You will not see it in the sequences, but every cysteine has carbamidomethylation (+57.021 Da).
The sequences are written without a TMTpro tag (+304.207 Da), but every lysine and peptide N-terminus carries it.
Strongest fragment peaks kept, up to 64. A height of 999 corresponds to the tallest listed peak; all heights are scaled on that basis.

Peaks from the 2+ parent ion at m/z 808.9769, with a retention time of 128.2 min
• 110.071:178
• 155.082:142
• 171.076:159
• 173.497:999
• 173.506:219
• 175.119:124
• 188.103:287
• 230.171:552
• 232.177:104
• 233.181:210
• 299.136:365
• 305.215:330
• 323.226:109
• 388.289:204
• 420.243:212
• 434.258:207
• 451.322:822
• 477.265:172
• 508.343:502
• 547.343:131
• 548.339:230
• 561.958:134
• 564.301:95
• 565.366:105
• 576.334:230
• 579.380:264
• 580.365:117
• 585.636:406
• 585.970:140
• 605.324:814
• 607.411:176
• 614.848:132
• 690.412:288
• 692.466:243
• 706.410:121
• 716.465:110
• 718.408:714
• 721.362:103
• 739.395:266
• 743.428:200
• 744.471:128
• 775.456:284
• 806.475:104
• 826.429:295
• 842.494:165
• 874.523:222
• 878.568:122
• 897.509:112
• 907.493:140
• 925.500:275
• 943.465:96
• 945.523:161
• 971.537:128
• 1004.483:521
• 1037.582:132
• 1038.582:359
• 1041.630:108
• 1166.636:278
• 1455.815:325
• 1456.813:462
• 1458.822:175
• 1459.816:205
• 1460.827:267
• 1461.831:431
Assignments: 305.215 [tag ion]; 420.243 [b1]; 451.322 [y1]; 477.265 [b2]; 548.339 [a3]; 576.334 [b3]; 579.380 [y2]; 692.466 [y3]; 739.395 [b4]; 826.429 [b5]; 878.568 [y5]; 897.509 [a6]; 907.493 [b6-H2O]; 925.500 [b6]; 1038.582 [b7]; 1041.630 [y6]; 1166.636 [b8]
Sequence: DGVYSVIQK (very high, 99%)
Molecular formula: C61[13C]14H123N13[15N]4O21; Error: -2.4 ppm; Share of listed intensity explained: 27%; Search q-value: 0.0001

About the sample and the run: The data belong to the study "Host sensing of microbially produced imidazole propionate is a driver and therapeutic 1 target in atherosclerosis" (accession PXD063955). Species sampled: Mus musculus. The digesting enzyme was trypsin. Instrument: Orbitrap Fusion (fragmentation by HCD).